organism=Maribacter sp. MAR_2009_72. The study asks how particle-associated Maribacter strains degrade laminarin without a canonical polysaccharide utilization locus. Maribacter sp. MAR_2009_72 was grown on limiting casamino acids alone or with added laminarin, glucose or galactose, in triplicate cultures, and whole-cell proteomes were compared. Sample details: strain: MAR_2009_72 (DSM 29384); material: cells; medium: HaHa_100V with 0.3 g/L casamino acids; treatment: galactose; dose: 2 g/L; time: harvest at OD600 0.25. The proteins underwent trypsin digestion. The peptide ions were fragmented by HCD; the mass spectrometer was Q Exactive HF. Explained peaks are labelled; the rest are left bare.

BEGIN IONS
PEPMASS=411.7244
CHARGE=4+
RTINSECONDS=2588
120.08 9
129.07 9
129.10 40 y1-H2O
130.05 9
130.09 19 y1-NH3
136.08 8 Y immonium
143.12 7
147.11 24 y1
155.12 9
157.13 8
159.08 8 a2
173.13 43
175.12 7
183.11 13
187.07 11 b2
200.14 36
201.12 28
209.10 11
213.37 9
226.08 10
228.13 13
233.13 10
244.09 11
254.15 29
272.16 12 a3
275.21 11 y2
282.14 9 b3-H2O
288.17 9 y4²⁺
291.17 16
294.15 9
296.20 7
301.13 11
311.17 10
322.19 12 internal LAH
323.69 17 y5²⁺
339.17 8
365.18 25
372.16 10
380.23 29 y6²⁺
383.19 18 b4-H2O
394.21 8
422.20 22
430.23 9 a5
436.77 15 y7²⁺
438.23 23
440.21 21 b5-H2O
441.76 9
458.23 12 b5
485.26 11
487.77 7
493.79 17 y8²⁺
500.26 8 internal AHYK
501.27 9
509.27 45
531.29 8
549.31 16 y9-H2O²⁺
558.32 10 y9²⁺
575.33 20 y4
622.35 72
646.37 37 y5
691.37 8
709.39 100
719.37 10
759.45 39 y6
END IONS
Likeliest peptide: EGITGAENILAHYKK (99%)
Modifications: none | Chemical formula: C73H118N20O23 | Matched intensity: 38% | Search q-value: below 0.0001 | Precursor neutral mass: 1642.868 Da | Stretches of unproven order: E1-G2, I3-G5, H12-Y13
Likely interfering peptide: LSLAFGSK (2+, m/z 411.74): b2 201.12, y3 291.17, y4 438.23, y5 509.27, y6 622.35, y7 709.39